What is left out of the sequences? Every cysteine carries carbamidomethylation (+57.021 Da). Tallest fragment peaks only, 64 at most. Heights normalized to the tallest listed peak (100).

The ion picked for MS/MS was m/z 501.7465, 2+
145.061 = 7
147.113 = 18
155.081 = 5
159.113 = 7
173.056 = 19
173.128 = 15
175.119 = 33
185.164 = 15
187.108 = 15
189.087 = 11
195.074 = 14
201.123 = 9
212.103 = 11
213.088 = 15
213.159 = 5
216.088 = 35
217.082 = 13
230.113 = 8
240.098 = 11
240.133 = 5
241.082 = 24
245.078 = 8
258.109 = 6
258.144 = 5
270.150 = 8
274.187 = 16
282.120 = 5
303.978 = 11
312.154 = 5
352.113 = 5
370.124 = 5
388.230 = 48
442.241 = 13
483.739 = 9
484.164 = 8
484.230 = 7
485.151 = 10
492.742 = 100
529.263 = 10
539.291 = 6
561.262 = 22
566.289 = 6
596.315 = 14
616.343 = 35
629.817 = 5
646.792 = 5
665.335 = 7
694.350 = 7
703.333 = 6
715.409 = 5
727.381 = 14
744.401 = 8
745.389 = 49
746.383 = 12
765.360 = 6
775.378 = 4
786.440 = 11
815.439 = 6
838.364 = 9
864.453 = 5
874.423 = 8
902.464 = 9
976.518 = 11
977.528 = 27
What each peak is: 175.119 y1 +R | 274.187 y2 +V | 388.230 y3 +N | 616.343 y5 +DI | 745.389 y6 +E | 874.423 y7 +E | 258.109 b2 +QE | 727.381 y6-H2O | 240.098 b2-H2O | 241.082 b2-NH3 | 370.124 b3-NH3 | 484.164 b4-H2O | 485.151 b4-NH3 | 230.113 a2 | 492.742 precursor-H2O++ | 217.082 internal ED-CO | 245.078 internal ED
Candidate peptides:
- QEEDINVR (0.99)
PTMs: none
Bond coverage: 6 of 7
From protein: Nibrin (NBN, F6PSE2)
Position in protein: 638-645
Taxon: Bos taurus

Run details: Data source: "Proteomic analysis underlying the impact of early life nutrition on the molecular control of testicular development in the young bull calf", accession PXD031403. Sample organism: Bos taurus. Experimental condition: material: testes parenchyma. Protein cleavage by trypsin. The peptide ions were fragmented by HCD; the mass spectrometer was Q Exactive.